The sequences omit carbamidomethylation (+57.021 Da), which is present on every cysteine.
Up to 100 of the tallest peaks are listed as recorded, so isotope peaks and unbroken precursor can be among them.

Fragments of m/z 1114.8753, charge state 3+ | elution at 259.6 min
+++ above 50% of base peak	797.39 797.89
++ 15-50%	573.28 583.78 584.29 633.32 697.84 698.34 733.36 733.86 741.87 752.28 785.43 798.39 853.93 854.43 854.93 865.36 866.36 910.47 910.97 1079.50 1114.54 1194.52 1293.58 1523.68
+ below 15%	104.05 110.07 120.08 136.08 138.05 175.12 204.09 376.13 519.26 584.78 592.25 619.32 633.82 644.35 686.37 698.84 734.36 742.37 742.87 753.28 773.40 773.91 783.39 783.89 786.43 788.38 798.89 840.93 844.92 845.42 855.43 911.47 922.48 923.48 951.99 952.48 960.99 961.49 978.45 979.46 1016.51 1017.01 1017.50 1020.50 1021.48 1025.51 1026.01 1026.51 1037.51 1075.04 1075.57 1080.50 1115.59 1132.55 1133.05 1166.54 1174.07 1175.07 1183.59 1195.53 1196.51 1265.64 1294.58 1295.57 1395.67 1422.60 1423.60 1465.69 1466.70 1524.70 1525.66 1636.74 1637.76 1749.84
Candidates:
1) RMGIDLVHDEVEAQLLTEVDTILCCQER: 0.99
Modified residues: only the fixed ones | Elemental formula: C139H232N40O49S3 | Source protein: Tektin-3 (TEKT3, Q9BXF9) | Position in protein: 205-232 | Organism: Homo sapiens | Precursor neutral mass: 3341.604 Da
Peak identities: imm M 104.05, imm H 110.07, y1 175.12, b9²⁺ 519.26, b5 573.28, b10²⁺ 583.78, b10²⁺ M+1 584.29, b10²⁺ M+2 584.78, y4 592.25, b11²⁺ 633.32, b11²⁺ M+1 633.82, b6 686.37, b12²⁺ 697.84, b12²⁺ M+1 698.34, b13²⁺ 733.36, b13²⁺ M+1 733.86, b13²⁺ M+2 734.36, y5 752.28, y5 M+1 753.28, b7 785.43, b7 M+1 786.43, b14-H2O²⁺ 788.38, b14²⁺ 797.39, b14²⁺ M+1 797.89, b14²⁺ M+2 798.39, b14²⁺ M+3 798.89, b15-H2O²⁺ 844.92, b15-H2O²⁺ M+1 845.42, b15²⁺ 853.93, b15²⁺ M+1 854.43, b15²⁺ M+2 854.93, b15²⁺ M+3 855.43, y6 865.36, y6 M+1 866.36, b16²⁺ 910.47, b8 922.48, b8 M+1 923.48, b17-H2O²⁺ 951.99, b17-H2O²⁺ M+1 952.48, b17²⁺ 960.99, b17²⁺ M+1 961.49, y7 978.45, y7 M+1 979.46, b18-H2O²⁺ 1016.51, b18-H2O²⁺ M+1 1017.01, b9-NH3 1020.50, b18²⁺ 1025.51, b18²⁺ M+1 1026.01, b18²⁺ M+2 1026.51, b9 1037.51, b19²⁺ 1075.04, y8 1079.50, y8 M+1 1080.50, b20²⁺ 1132.55, b20²⁺ M+1 1133.05, b21-H2O²⁺ 1174.07, y9 1194.52, y9 M+1 1195.53, b11 1265.64, y10 1293.58, b13 1465.69, y12 1523.68, y13 1636.74, y14 1749.84

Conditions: The sample was taken from Homo sapiens. The sample: material: ejaculated spermatozoa. Protein cleavage by trypsin. Fragmentation by HCD.